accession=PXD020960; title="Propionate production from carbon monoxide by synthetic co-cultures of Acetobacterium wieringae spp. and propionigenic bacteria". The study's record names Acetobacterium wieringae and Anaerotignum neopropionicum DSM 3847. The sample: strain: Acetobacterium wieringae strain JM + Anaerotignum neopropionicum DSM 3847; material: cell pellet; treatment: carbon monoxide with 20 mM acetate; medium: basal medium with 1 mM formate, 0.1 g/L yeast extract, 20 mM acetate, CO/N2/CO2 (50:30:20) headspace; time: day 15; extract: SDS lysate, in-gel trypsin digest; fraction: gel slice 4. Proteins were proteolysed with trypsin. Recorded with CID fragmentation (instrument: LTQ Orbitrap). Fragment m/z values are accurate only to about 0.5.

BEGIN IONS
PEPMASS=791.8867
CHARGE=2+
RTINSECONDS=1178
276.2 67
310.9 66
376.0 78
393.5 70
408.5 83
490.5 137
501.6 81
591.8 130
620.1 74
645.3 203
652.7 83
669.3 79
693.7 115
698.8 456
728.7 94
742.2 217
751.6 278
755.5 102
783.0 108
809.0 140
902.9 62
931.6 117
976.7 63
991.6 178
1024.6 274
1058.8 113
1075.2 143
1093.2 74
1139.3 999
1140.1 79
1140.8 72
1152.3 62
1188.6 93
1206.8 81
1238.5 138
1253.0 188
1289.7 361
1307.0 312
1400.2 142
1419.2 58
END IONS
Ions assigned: [(276.2, "y2 +EK"), (490.5, "y4 +LT"), (1024.6, "y9"), (1139.3, "y10 +D"), (1238.5, "y11 +V"), (620.1, "y11++"), (698.8, "y13++ +AS"), (1206.8, "b12"), (645.3, "y6-NH3"), (669.3, "b7-H2O"), (1188.6, "b12-H2O"), (1289.7, "b13-H2O"), (783.0, "prec-H2O++")]
Suggested sequence: SVASVDQSM[Oxidation]ATLTEK (99%)
Modified residues: oxidation on M9; Monoisotopic mass: 1581.7556 Da; Cleavages seen: 7 of 14; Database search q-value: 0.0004; Protein match: Lactoylglutathione lyase (gloA_1, A0A1F2PG34); Residues: 72-86; Precursor neutral mass: 1581.759 Da; Specificity: one end was not made by the enzyme; Order not shown by the fragments: S1-V2, A3-S4, Q7-T11, E14-K15